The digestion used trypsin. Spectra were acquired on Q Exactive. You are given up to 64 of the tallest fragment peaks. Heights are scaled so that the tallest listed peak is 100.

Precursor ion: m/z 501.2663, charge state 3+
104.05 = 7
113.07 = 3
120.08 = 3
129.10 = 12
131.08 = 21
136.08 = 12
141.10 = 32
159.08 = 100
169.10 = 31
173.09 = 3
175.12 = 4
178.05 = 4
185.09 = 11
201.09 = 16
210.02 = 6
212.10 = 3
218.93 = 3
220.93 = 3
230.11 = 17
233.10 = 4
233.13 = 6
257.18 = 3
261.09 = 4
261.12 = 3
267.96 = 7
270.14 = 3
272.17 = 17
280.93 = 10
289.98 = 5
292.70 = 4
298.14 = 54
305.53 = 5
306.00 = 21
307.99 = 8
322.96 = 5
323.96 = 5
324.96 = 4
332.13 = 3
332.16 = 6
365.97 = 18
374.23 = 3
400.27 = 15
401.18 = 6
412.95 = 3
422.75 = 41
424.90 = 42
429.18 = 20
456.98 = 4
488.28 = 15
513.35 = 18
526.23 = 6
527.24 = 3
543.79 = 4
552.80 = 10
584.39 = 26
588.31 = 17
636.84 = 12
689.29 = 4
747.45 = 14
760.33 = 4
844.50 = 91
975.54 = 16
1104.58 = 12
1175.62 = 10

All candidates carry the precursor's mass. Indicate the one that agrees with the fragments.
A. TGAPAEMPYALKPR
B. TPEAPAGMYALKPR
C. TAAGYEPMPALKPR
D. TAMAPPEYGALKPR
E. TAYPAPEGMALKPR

Option A, TGAPAEMPYALKPR. Totals of matched b and y ions: 21 for A, 9 for B, 8 for C, 8 for D and 8 for E.

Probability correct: 99%
Peak assignments:
104.05	M immonium
131.08	a_2
136.08	Y immonium
141.10	int. AP-CO
159.08	b_2
169.10	int. AP
173.09	int. AE-CO
175.12	y_1
201.09	int. AE
212.10	b_3-H2O
230.11	b_3
233.10	int. EM-CO
233.13	int. PY-CO
257.18	y_4++
261.09	int. EM
261.12	int. PY
272.17	y_2
292.70	y_5++
298.14	int. PAE
332.13	int. AEM
332.16	int. PYA
374.23	y_6++
400.27	y_3
422.75	y_7++
424.90	y_11+++
429.18	int. PAEM
488.28	y_8++
513.35	y_4
526.23	int. PAEMP
527.24	b_6
543.79	y_9-H2O++
552.80	y_9++
584.39	y_5
588.31	y_10++
636.84	y_11++
689.29	int. PAEMPY
747.45	y_6
844.50	y_7
975.54	y_8
1104.58	y_9
1175.62	y_10